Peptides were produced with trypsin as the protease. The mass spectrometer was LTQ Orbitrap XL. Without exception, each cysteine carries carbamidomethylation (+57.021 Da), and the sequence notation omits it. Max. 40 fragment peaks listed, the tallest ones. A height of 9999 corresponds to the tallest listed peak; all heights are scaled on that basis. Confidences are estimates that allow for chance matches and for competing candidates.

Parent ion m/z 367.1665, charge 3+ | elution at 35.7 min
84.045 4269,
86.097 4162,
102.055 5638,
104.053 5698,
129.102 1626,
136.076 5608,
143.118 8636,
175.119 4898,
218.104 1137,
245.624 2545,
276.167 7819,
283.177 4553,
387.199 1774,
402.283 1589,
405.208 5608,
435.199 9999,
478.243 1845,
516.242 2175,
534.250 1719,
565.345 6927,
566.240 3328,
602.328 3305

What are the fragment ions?
y1 = 175.119, y2 = 276.167, y3 = 405.208, y4 = 534.250, b3 = 435.199, b3^2+ = 218.104, b4 = 566.240, y3-H2O = 387.199, y4-H2O = 516.242, Imm-E-H2O = 84.045, Imm-E = 102.055, Imm-M = 104.053, Imm-Y = 136.076

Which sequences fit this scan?
YRDMEETR [99%]

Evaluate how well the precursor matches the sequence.
The error is +1.1 ppm relative to the theoretical m/z of 367.1661.

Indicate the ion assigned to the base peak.
Peak m/z 435.199 -> b3: the first 3 residues (YRD), charge 1+.